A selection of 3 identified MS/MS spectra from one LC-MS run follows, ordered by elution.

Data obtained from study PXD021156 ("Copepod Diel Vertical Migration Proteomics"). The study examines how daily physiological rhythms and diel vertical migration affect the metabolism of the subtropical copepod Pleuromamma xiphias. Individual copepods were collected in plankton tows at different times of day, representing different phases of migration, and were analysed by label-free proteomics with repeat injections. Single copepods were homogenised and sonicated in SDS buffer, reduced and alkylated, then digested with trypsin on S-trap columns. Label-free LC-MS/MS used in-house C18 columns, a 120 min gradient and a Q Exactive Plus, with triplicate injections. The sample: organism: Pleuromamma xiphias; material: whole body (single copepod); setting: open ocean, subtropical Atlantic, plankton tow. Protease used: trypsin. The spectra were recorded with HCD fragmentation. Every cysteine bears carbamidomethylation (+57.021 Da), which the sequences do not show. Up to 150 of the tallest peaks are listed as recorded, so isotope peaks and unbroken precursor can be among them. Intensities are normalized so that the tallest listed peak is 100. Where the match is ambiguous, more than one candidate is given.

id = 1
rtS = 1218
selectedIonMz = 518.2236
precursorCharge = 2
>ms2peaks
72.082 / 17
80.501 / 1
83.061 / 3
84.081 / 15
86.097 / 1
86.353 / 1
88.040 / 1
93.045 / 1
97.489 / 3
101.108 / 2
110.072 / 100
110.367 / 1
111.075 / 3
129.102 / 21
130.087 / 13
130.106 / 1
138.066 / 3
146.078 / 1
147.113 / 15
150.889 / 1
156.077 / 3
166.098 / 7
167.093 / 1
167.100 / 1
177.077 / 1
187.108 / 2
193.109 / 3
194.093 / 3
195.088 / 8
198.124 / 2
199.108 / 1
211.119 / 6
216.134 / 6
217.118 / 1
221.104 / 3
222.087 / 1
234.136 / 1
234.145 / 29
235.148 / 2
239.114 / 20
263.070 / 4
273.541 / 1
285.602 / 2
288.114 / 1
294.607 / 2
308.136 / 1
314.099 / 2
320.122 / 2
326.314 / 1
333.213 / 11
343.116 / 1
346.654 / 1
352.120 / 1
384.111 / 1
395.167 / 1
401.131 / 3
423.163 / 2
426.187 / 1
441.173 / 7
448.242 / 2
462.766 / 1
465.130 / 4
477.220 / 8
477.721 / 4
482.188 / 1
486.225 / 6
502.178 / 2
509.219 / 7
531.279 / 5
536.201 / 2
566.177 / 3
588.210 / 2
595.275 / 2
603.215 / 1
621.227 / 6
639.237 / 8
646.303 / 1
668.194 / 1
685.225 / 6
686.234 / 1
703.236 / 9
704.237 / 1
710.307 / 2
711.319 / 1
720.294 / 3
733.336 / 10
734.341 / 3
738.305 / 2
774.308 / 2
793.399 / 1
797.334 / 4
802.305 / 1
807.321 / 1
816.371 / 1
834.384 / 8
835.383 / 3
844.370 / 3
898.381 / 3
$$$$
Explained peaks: 72.082 = immonium V, 84.081 = immonium K-NH3, 88.040 = immonium D, 101.108 = immonium K, 110.072 = immonium H, 111.075 = immonium H isotope, 129.102 = y1-H2O+, 130.087 = y1-NH3+, 130.106 = y1-H2O+ isotope, 147.113 = y1+, 187.108 = internal-VS, 211.119 = a2+, 216.134 = y2-H2O+, 217.118 = y2-NH3+, 221.104 = b2-H2O+, 234.145 = y2+, 235.148 = y2+ isotope, 239.114 = b2+, 263.070 = internal-DM(ox), 285.602 = b5-H2O++, 294.607 = b5++, 308.136 = b3-H2O+, 333.213 = y3+, 343.116 = b6-H2O++, 346.654 = y6-H2O++, 352.120 = b6++, 423.163 = b4-H2O+, 441.173 = b4+, 448.242 = y4+, 465.130 = internal-SDM(ox)D, 486.225 = precursor-CH4SO++, 509.219 = precursor-H2O++, 531.279 = y5-CH4SO+, 588.210 = b5+, 595.275 = y5+, 639.237 = b6-CH4SO+, 646.303 = y6-CH4SO+, 685.225 = b6-H2O+, 686.234 = b6-H2O+ isotope, 703.236 = b6+, 704.237 = b6+ isotope, 710.307 = y6+, 733.336 = y7-CH4SO+, 734.341 = y7-CH4SO+ isotope, 738.305 = b7-CH4SO+, 774.308 = a7+, 797.334 = y7+, 802.305 = b7+, 834.384 = y8-CH4SO+, 835.383 = y8-CH4SO+ isotope, 898.381 = y8+
Best candidate: HTSDM(ox)DVSK (prob. 99%)
Molecular formula: C40H66N12O18S; Precursor neutral mass: 1034.433 Da; Order not fixed by the main ion series: none

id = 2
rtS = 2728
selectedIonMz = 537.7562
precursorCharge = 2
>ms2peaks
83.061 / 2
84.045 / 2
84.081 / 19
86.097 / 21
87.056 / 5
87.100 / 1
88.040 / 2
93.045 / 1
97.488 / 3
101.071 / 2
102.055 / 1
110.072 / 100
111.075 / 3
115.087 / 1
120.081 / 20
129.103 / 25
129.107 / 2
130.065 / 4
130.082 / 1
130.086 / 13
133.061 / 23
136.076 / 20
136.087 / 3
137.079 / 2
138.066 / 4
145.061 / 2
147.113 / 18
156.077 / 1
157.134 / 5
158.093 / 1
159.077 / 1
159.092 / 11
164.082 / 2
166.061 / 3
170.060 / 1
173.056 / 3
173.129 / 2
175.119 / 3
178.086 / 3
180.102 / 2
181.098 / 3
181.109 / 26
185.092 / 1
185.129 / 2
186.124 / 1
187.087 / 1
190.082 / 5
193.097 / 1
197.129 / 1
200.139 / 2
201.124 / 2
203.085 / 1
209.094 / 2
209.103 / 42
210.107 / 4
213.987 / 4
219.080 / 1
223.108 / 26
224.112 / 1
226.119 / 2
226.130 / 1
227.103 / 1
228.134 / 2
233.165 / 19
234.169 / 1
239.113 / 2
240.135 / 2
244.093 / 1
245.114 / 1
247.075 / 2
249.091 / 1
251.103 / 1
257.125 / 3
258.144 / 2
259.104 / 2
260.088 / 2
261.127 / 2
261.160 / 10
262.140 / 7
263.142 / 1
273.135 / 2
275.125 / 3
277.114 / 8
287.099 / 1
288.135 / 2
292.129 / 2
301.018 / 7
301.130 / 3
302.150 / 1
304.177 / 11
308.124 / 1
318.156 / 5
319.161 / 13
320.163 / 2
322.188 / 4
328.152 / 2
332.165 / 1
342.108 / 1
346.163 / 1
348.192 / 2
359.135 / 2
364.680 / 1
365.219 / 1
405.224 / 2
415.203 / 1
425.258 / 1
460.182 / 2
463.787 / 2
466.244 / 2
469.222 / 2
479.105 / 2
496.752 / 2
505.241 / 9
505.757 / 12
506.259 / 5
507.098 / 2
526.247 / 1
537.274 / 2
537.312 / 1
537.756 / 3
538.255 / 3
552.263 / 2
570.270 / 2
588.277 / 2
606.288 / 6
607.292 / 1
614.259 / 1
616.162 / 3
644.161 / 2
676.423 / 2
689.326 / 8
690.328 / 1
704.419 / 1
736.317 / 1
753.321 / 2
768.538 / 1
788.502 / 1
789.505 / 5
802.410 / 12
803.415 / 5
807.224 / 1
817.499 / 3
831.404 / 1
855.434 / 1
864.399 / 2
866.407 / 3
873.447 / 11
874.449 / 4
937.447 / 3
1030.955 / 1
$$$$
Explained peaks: 84.081 = immonium K-NH3, 86.097 = immonium L/I, 87.100 = immonium L/I isotope, 88.040 = immonium D, 110.072 = immonium H, 111.075 = immonium H isotope, 129.103 = y1-H2O+, 130.086 = y1-NH3+, 145.061 = internal-GD-CO, 147.113 = y1+, 157.134 = internal-AL-CO, 159.092 = immonium W, 173.056 = internal-GD, 181.109 = a2+, 185.129 = internal-AL, 209.103 = b2+, 210.107 = b2+ isotope, 245.114 = y2-NH3+, 249.091 = internal-M(ox)T, 261.127 = internal-LM(ox), 262.140 = y2+, 263.142 = y2+ isotope, 288.135 = internal-TW, 304.177 = b3-H2O+, 319.161 = y3+, 320.163 = y3+ isotope, 322.188 = b3+, 332.165 = internal-ALM(ox), 359.135 = internal-WGD, 405.224 = b4-CH4SO+, 460.182 = internal-TWGD, 469.222 = b4+, 505.241 = y4+, 505.757 = precursor-CH4SO++, 506.259 = precursor-CH4SO++ isotope, 537.756 = precursor++, 538.255 = precursor++ isotope, 552.263 = b5-H2O+, 570.270 = b5+, 588.277 = y5-H2O+, 606.288 = y5+, 607.292 = y5+ isotope, 689.326 = y6-CH4SO+, 690.328 = y6-CH4SO+ isotope, 753.321 = y6+, 802.410 = y7-CH4SO+, 803.415 = y7-CH4SO+ isotope, 864.399 = b8-CH4SO+, 866.407 = y7+, 873.447 = y8-CH4SO+, 874.449 = y8-CH4SO+ isotope, 937.447 = y8+
Best candidate: HALM(ox)TWGDK (prob. 99%)
Molecular formula: C47H71N13O14S; Precursor neutral mass: 1073.498 Da; Order not fixed by the main ion series: none

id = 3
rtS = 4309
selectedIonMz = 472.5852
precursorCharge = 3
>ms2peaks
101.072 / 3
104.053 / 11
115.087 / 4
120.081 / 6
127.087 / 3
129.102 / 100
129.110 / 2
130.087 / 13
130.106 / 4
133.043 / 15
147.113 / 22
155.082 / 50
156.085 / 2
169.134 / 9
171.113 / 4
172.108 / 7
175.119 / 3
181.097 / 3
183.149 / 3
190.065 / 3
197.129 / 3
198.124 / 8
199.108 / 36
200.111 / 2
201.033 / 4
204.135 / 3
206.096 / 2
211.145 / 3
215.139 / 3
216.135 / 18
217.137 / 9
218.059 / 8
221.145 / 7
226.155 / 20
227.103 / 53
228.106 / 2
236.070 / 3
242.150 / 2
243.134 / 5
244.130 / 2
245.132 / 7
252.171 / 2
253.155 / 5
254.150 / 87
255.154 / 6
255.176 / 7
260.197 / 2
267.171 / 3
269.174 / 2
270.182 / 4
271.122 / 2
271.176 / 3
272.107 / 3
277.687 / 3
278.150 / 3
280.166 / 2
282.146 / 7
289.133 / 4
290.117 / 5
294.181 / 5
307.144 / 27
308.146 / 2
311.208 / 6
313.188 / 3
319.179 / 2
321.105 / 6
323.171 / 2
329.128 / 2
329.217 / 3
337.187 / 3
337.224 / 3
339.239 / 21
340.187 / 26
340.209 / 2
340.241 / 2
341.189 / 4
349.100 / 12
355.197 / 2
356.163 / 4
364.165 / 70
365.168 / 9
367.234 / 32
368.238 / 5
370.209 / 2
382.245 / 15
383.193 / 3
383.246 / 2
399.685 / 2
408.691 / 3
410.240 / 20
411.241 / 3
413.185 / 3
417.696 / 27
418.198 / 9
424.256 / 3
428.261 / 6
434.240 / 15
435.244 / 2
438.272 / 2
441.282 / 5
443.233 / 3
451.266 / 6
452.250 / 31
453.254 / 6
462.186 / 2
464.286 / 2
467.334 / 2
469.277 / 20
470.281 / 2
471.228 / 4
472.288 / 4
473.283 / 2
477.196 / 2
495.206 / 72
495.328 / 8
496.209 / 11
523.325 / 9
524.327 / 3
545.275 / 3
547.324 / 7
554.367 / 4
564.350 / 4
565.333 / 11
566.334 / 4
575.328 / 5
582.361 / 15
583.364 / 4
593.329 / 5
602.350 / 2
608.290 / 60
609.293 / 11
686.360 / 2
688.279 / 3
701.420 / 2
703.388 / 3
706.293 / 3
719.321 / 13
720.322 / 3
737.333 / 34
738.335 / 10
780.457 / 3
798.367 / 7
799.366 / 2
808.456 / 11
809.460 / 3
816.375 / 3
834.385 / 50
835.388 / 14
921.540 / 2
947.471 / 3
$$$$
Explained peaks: 104.053 = immonium M, 127.087 = internal-PG-CO, 129.102 = y1-H2O+, 130.087 = y1-NH3+, 130.106 = y1-H2O+ isotope, 133.043 = immonium C(cam), 147.113 = y1+, 155.082 = internal-PG, 156.085 = internal-PG isotope, 183.149 = internal-LP-CO, 190.065 = internal-GC-CO, 198.124 = b2-H2O+, 199.108 = b2-NH3+, 200.111 = b2-NH3+ isotope, 211.145 = internal-LP, 215.139 = internal-EL-CO, 216.135 = b2+, 217.137 = internal-LM-CO, 218.059 = internal-GC, 226.155 = internal-KP, 227.103 = internal-PE, 228.106 = internal-PE isotope, 243.134 = internal-EL, 245.132 = internal-LM, 254.150 = internal-PGV, 255.154 = internal-PGV isotope, 270.182 = internal-GVL, 289.133 = y2-H2O+, 290.117 = y2-NH3+, 307.144 = y2+, 308.146 = y2+ isotope, 313.188 = b3+, 340.187 = internal-LPE, 340.209 = b7++, 341.189 = internal-LPE isotope, 349.100 = internal-MGC, 364.165 = y3+, 365.168 = y3+ isotope, 367.234 = internal-PGVL, 368.238 = internal-PGVL isotope, 370.209 = b4+, 382.245 = internal-KPGV, 383.246 = internal-KPGV isotope, 408.691 = y7-H2O++, 417.696 = y7++, 418.198 = y7++ isotope, 441.282 = a5+, 451.266 = b5-H2O+, 452.250 = b5-NH3+, 453.254 = b5-NH3+ isotope, 462.186 = internal-LMGC, 464.286 = internal-PGVLP, 469.277 = b5+, 470.281 = b5+ isotope, 471.228 = internal-PELM, 477.196 = y4-H2O+, 495.206 = y4+, 496.209 = y4+ isotope, 554.367 = a6+, 564.350 = b6-H2O+, 565.333 = b6-NH3+, 566.334 = b6-NH3+ isotope, 582.361 = b6+, 583.364 = b6+ isotope, 593.329 = internal-PGVLPE, 608.290 = y5+, 609.293 = y5+ isotope, 688.279 = internal-PELMGC, 719.321 = y6-H2O+, 720.322 = y6-H2O+ isotope, 737.333 = y6+, 738.335 = y6+ isotope, 780.457 = a8+, 808.456 = b8+, 809.460 = b8+ isotope, 816.375 = y7-H2O+, 834.385 = y7+, 835.388 = y7+ isotope, 921.540 = b9+, 947.471 = y8+
Best candidate: SKPGVLPELMGCK (prob. 99%)
Molecular formula: C61H106N16O18S2; Precursor neutral mass: 1414.734 Da; Order not fixed by the main ion series: S1-K2